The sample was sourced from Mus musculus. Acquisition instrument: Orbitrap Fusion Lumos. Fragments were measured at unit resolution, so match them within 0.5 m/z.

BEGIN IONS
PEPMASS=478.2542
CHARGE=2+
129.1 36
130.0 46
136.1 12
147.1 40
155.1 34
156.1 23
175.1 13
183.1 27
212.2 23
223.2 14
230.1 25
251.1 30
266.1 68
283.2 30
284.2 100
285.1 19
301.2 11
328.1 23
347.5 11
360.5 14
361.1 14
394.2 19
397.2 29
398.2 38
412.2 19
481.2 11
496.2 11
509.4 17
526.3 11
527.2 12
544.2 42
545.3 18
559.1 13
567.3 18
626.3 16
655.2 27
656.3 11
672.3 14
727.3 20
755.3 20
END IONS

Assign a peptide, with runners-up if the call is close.
(-nh3)-QATQFLHK (confidence 99%)

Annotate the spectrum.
[(284.2, "y2 or b3"), (266.1, "b3-H2O or y2-H2O"), (130.0, "y1-NH3"), (544.2, "y4"), (147.1, "y1"), (129.1, "y1-H2O"), (155.1, "a2"), (397.2, "y3"), (655.2, "b6-NH3"), (183.1, "b2"), (412.2, "b4"), (394.2, "b4-H2O"), (545.3, "y4 isotope"), (672.3, "b6 or y5"), (559.1, "b5"), (656.3, "b6-NH3 isotope")]

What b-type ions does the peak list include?
b2, b4 and b5.

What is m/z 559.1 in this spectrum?
The ion b5 accounts for m/z 559.1: the first 5 residues (QATQF), charge 1+.

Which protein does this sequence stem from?
Nuclear receptor-interacting protein 2 (Nrip2, Q9JHR9), residues 36 to 43.